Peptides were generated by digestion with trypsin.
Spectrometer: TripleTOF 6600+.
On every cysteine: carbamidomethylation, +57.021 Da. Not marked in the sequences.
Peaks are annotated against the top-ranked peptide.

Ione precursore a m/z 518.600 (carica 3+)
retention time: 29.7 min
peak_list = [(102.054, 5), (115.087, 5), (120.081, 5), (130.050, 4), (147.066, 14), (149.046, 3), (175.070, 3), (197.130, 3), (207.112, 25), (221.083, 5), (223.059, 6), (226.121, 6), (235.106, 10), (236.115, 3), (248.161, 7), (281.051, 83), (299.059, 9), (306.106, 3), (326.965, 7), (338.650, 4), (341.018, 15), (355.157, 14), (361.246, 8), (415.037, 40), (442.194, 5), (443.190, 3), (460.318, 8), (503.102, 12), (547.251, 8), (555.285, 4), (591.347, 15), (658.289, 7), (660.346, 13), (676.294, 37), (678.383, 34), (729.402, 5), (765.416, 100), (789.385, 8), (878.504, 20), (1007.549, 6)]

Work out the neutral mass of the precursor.
1552.778 Da, i.e. (m/z − 1.00728) × 3.

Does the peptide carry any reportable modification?
None.

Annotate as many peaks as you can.
y2 +TK at 248.16, y3 +L at 361.25, y4 +V at 460.32, y5 +M at 591.35, y6 +S at 678.38, y7 +S at 765.42, y8 +I at 878.50, y9 +E at 1007.55, y12^2 +SPQ at 660.35, b2 +SF at 235.11, b5 +SPQ at 547.25, b6 +E at 676.29, b7 +I at 789.39, b6-H2O at 658.29, a2 at 207.11, internal SS at 175.07, internal SPQE at 442.19, imm. E at 102.05, imm. F at 120.08

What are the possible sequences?
SFSPQEISSMVLTK
Assignment confidence: 0.99

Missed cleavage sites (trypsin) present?
Missed cleavages: none.

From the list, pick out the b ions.
b2, b5, b6 and b7.